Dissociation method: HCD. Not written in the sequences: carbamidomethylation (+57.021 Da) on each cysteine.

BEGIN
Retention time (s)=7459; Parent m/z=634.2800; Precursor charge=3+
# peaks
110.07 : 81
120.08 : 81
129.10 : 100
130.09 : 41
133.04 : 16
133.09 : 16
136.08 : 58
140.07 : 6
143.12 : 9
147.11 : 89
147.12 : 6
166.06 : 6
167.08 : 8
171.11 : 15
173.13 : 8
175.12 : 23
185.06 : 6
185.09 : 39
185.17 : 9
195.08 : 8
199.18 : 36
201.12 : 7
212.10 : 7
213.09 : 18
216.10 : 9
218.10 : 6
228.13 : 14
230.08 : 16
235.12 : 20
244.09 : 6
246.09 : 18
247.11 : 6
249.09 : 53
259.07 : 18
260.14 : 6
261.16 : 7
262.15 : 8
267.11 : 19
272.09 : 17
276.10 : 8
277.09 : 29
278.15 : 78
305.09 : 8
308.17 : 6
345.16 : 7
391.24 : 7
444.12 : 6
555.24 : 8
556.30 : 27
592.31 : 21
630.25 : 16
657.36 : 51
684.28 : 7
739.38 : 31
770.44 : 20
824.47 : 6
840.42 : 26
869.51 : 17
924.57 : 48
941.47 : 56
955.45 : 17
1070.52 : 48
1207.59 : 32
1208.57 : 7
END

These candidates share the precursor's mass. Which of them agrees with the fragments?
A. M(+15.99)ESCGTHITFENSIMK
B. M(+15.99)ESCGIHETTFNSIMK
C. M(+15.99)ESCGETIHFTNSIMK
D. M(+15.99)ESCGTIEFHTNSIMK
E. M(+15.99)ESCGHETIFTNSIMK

It's B: M(+15.99)ESCGIHETTFNSIMK.

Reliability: near certain
Marked peaks: 110.07 imm(H); 120.08 imm(F); 129.10 y1-H2O+; 130.09 y1-NH3+; 133.04 imm(C(cam)); 143.12 int GI-CO; 147.11 y1+; 171.11 int GI; 173.13 int SI-CO; 201.12 int SI; 213.09 b2-CH4SO+; 249.09 a2+; 259.07 b2-H2O+; 260.14 y2-H2O+; 267.11 int HE; 277.09 b2+; 278.15 y2+; 305.09 int SCG; 308.17 int GIH; 391.24 y3+; 592.31 y5+; 630.25 b6-CH4SO+; 739.38 y6+; 840.42 y7+; 941.47 y8+; 1070.52 y9+; 1207.59 y10+